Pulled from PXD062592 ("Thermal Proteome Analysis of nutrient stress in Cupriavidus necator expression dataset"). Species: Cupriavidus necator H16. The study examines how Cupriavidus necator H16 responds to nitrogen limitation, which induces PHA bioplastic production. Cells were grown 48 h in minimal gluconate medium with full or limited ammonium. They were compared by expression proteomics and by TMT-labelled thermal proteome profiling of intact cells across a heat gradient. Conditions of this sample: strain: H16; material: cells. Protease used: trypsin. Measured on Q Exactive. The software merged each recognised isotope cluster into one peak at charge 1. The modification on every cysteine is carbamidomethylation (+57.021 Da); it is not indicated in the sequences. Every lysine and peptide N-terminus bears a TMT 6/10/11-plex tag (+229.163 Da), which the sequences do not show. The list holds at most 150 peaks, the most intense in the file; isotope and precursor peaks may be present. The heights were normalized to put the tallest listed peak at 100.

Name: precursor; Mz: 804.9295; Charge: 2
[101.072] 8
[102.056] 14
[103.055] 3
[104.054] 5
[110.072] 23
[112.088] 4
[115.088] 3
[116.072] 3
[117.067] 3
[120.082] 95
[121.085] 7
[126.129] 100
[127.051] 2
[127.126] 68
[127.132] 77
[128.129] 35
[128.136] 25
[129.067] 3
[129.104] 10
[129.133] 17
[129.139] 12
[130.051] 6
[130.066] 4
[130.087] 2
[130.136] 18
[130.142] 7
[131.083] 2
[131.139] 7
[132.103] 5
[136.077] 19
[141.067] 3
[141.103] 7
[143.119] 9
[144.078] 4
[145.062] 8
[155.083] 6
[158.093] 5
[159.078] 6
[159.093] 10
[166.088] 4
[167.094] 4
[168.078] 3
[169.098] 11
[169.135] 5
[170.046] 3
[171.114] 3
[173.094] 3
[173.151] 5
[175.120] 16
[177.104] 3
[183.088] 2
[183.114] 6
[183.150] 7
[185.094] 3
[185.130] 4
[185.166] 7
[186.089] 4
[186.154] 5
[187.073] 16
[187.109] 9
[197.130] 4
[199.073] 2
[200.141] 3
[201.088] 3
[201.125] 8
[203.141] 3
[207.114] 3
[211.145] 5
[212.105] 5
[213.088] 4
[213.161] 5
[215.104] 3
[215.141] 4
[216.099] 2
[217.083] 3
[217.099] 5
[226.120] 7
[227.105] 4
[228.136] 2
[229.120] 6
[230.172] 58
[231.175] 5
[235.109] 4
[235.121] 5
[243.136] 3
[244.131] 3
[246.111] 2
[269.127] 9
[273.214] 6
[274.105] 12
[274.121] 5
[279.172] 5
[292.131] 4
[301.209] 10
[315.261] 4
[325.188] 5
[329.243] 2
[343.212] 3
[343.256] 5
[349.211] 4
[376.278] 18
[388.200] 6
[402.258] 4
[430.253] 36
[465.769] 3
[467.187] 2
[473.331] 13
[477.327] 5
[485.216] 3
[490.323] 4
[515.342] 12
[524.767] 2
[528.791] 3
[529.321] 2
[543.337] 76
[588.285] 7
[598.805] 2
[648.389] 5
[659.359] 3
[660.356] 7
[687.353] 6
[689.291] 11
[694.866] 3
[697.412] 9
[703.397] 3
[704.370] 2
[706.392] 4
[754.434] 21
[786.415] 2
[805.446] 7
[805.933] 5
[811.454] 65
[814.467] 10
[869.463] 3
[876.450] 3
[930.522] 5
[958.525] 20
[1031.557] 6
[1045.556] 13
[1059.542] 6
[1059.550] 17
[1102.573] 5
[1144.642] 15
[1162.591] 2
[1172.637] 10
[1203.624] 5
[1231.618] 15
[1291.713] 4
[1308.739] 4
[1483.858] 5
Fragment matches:
ion	m/z
y1 +F	166.09
y2 +L	279.17
b1 +A	301.21
b2 +E	430.25
b3 +I	543.34
b5 +PG	697.41
b6 +G	754.43
b7 +G	811.45
b8 +F	958.53
b9 +S	1045.56
b10 +G	1102.57
b11 +E	1231.62
a1	273.21
a2	402.26
a3	515.34
a11	1203.62
int. PGG	212.11
int. PGGG	269.13
int. SGE	274.11
int. GFS-H2O	274.12
int. GFS	292.13
int. IPGG	325.19
E immonium	102.06
F immonium	120.08
tag ion	230.17
reporter ion	126.13
reporter ion	127.13
reporter ion	127.13
reporter ion	128.13
reporter ion	128.14
reporter ion	129.13
reporter ion	129.14
reporter ion	130.14
reporter ion	130.14
reporter ion	131.14
F immonium 13C	121.09
tag ion 13C	231.18
Candidates, best first:
1) AEIPGGGFSGEVLF [99%]
Mods: only the fixed ones; Theoretical neutral mass: 1607.8398 Da; Explained intensity: 59%; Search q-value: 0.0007; Observed mass: 1607.844 Da; Cleavage: one end was not made by the enzyme